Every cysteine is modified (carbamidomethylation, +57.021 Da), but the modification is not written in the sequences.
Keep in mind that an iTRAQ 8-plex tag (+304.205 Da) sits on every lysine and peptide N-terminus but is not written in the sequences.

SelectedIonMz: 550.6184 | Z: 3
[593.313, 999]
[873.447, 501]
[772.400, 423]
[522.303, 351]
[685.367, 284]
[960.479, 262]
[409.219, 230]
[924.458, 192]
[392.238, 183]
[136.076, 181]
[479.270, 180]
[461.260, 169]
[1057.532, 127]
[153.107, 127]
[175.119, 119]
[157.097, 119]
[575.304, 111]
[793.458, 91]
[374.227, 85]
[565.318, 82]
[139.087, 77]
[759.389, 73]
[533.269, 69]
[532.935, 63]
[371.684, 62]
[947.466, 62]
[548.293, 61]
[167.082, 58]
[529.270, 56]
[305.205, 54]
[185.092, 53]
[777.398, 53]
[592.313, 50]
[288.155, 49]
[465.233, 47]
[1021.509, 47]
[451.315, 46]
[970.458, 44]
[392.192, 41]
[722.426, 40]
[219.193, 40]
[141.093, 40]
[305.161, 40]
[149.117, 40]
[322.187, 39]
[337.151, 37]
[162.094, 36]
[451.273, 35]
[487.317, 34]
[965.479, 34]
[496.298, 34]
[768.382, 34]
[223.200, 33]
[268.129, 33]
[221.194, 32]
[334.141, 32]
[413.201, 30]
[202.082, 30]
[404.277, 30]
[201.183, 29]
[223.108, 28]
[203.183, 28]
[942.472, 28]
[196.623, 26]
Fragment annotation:
136.076: Imm-Y
157.097: internal-PS-CO
167.082: internal-PS-H2O
175.119: y1
185.092: internal-PS
202.082: internal-SN
305.161: y2-NH3
322.187: y2
392.192: y3-NH3
409.219: y3
465.233: internal-TSYI
522.303: y4
529.270: y9²⁺
575.304: b3-H2O
593.313: b3
685.367: y5
759.389: b5-H2O
772.400: y6
777.398: b5
873.447: y7
942.472: y8-H2O
947.466: b7-H2O
960.479: y8
965.479: b7
1057.532: y9
Match: SSNPSTSYISFR - near certain, 99%
Formula: C65[13C]7H112N19[15N]O24; Mass error: -1.8 ppm; Matched intensity: 64%; Cleavages seen: 9 of 11; Neutral mass: 1648.833 Da; Residues the ladder does not order: S1-N3

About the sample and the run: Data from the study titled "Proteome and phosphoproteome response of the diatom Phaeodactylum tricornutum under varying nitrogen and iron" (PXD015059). The origin of the sample is Phaeodactylum tricornutum. Sample details: material: cells; fraction: fraction 4. Acquisition was done on LTQ Orbitrap Velos.